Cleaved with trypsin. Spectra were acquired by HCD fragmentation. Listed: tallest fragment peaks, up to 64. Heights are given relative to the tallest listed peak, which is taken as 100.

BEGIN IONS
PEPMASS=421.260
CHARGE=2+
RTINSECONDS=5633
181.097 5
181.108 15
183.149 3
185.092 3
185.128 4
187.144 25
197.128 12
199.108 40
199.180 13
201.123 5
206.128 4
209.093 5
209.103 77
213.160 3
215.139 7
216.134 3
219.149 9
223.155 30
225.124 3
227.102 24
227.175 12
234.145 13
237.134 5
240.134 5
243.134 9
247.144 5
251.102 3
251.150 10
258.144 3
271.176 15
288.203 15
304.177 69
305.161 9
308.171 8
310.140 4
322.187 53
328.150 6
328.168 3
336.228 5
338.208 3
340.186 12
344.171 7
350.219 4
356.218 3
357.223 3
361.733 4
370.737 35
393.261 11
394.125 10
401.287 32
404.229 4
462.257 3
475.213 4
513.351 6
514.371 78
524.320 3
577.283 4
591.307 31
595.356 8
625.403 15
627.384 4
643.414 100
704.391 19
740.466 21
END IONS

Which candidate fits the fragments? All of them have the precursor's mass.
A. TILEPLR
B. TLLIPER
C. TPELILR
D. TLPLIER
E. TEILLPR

Selected: C, TPELILR.

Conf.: near certain
Annotated peaks:
  288.203 y2+
  401.287 y3+
  514.371 y4+
  643.414 y5+
  740.466 y6+
  370.737 y6++
  199.108 b2+
  328.150 b3+
  271.176 y2-NH3+
  625.403 y5-H2O+
  361.733 y6-H2O++
  181.097 b2-H2O+
  310.140 b3-H2O+
  338.208 ELI-H2O internal
  340.186 PEL internal
  356.218 ELI internal